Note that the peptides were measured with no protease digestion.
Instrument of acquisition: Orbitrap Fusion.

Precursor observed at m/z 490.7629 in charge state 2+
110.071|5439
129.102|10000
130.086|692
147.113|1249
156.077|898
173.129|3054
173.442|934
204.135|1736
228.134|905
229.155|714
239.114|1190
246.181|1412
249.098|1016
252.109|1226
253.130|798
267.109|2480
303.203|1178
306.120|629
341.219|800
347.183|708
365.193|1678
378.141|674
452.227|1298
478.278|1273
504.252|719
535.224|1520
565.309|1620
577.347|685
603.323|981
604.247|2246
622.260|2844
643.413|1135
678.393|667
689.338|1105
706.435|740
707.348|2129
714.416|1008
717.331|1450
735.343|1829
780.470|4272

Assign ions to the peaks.
110.071 (immonium H) | 229.155 (y2-NH3) | 239.114 (a2) | 246.181 (y2) | 249.098 (b2-H2O) | 267.109 (b2) | 306.120 (b3-H2O) | 535.224 (b5) | 604.247 (b6-H2O) | 622.260 (b6) | 707.348 (a7) | 714.416 (y7) | 717.331 (b7-H2O) | 735.343 (b7)

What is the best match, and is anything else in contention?
1. HEGPNSLKV: 99%
Looks chimeric with: TVHNIIVGK, 2+, precursor 490.80. Ions: 147.113 (y1) | 204.135 (y2) | 303.203 (y3) | 452.227 (b4) | 565.309 (b5) | 643.413 (y6) | 678.393 (b6) | 780.470 (y7)